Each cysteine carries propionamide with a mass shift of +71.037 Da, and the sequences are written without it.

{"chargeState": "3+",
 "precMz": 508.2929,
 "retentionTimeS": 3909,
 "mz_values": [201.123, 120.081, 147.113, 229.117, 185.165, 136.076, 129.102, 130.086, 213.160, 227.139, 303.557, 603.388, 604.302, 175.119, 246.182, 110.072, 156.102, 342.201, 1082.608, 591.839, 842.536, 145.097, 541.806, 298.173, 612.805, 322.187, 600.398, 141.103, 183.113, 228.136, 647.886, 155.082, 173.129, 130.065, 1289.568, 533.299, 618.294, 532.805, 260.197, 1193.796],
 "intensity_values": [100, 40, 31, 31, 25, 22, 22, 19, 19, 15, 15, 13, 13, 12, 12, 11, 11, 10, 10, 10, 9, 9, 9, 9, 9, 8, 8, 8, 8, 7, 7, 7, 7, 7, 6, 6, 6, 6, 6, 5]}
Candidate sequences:
1) DILVEVNHPFIVK: 0.99
Modified residues: none | Molecular formula: C72H115N17O19 | Calculated mass: 1521.8555 Da | Precursor error: +0.9 ppm | Cleavages seen: 6 of 12 | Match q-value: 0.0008 | Precursor neutral mass: 1521.857 Da | Order not shown by the fragments: D1-I2, E5-H8, P9-I11
Peak labels: 201.12 -> a2, 120.08 -> Imm-F, 147.11 -> y1, 229.12 -> b2, 185.17 -> internal LV-CO, 129.10 -> y1-H2O, 130.09 -> y1-NH3, 213.16 -> internal LV, 603.39 -> y5, 246.18 -> y2, 110.07 -> Imm-H, 342.20 -> b3, 1082.61 -> y9, 541.81 -> y9^2, 647.89 -> y11^2, 533.30 -> y9-NH3^2, 532.81 -> y9-H2O^2

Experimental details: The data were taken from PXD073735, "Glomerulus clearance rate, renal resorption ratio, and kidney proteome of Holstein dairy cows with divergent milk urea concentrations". The sample originates from Bos taurus. Sample details: strain: German Holstein; material: kidney cortex and medulla; medium: total mixed ration, 15% crude protein. The protease here was trypsin. Measured on Q Exactive HF.